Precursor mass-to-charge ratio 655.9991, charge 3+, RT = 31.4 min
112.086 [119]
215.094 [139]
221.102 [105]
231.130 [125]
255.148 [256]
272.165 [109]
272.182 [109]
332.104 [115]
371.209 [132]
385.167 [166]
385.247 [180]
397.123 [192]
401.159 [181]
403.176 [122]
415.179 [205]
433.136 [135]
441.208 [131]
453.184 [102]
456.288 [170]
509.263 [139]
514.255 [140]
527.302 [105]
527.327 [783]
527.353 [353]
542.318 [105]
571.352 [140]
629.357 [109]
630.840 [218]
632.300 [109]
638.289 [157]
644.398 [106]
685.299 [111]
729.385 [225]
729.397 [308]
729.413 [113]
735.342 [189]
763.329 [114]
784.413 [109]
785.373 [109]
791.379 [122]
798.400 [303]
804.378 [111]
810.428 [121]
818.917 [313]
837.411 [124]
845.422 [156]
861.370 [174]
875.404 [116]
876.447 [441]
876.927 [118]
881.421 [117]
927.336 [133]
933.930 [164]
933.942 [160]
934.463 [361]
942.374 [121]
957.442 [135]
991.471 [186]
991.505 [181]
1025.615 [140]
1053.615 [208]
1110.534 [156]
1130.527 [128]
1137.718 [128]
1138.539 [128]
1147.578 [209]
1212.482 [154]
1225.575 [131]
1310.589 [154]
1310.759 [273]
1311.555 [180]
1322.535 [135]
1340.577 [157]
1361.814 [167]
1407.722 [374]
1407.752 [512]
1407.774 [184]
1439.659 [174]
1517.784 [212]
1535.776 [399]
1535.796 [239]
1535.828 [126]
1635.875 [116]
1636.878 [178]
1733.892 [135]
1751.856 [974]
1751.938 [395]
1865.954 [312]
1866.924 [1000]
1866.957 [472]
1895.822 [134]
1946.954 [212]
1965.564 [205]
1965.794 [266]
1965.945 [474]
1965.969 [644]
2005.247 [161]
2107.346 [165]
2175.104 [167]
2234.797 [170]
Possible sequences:
1. VDDTQFLRFDSDAAIPR [99%]
Mods: none
Formula: C86H132N24O29
Theoretical neutral mass: 1964.9592 Da
Backbone bonds with an ion: 13 of 16
Protein: HLA class I histocompatibility antigen, alpha chain F (HLA-F, P30511)
Species: Homo sapiens
Stretches of unproven order: F9-D10, S11-D12, P16-R17
Ions assigned:
y2 +PR 272.165
y3 +I 385.247
y4 +A 456.288
y5 +A 527.327
y7 +SD 729.385
y9 +FD 991.471
y10 +R 1147.578
y11++ +L 630.840
y12 +F 1407.752
y13 +Q 1535.796
y14 +T 1636.878
y14++ 818.917
y15 +D 1751.856
y15++ 876.447
y16 +D 1866.924
y16++ 933.942
b2 +VD 215.094
b12 1439.659
b14++ +AA 791.379
y2-NH3 255.148
y10-NH3 1130.527
y13-H2O 1517.784
y14-NH3++ 810.428
y15-H2O 1733.892
b8-H2O 957.442
prec 1965.945
internal-DDT 332.104
imm(R-NH3) 112.086

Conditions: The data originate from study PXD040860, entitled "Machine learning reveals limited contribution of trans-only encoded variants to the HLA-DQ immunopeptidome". The sample analysed here came from Homo sapiens. HLA-DQ affinity purification with SPVL3 antibody from cell pellets, acid elution, offline C18 RP-HPLC fractionation at pH 2 (2-min fractions), with iRT peptides added; nanoLC C18 gradient, TripleTOF 5600, positive mode IDA with CID. Sample conditions: run type: fraction series; strain: IHW09100; material: HLA-homozygous B lymphoblastoid cells; medium: RPMI with 15% fetal bovine serum and sodium pyruvate; extract: HLA-DQ-bound peptides (SPVL3 antibody affinity eluate); fraction: RP-HPLC fraction 22. Note that the peptides were measured with no protease digestion. The measurements were made on TripleTOF 5600.